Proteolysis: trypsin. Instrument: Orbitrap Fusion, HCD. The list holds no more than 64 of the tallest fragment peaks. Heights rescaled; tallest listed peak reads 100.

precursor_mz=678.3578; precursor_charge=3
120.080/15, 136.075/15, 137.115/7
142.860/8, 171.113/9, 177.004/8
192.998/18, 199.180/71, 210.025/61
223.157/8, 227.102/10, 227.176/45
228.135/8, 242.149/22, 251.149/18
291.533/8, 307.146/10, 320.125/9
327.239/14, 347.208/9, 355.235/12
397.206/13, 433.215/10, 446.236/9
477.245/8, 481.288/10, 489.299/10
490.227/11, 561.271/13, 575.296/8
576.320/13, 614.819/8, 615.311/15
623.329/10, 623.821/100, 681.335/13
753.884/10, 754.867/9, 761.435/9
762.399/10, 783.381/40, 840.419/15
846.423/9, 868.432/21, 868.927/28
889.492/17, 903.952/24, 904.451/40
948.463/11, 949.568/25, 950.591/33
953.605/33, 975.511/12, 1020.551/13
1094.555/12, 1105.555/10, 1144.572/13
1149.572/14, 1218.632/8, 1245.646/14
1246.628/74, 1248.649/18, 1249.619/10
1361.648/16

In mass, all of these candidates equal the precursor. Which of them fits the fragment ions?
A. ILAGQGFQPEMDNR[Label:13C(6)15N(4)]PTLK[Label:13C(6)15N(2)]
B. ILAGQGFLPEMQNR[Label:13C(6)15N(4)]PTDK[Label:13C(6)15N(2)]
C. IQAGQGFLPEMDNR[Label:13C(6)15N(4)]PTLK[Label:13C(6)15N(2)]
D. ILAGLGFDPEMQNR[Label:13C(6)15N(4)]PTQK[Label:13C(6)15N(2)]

D, ILAGLGFDPEMQNR[Label:13C(6)15N(4)]PTQK[Label:13C(6)15N(2)].

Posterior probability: 99%
Matched peaks: 481.288 (y4), 761.435 (y6), 889.492 (y7), 1020.551 (y8), 1149.572 (y9), 575.296 (y9^2+), 1246.628 (y10), 623.821 (y10^2+), 1361.648 (y11), 681.335 (y11^2+), 754.867 (y12^2+), 783.381 (y13^2+), 868.432 (y15^2+), 903.952 (y16^2+), 227.176 (b2), 355.235 (b4), 1144.572 (b11), 137.115 (y1-H2O), 614.819 (y10-H2O^2+), 615.311 (y10-NH3^2+), 199.180 (a2), 327.239 (a4), 171.113 (internal GL), 227.102 (internal PE), 228.135 (internal GLG), 242.149 (internal LAG), 320.125 (internal GFD), 120.080 (F immonium), 868.927 (y15^2+ isotope), 904.451 (y16^2+ isotope)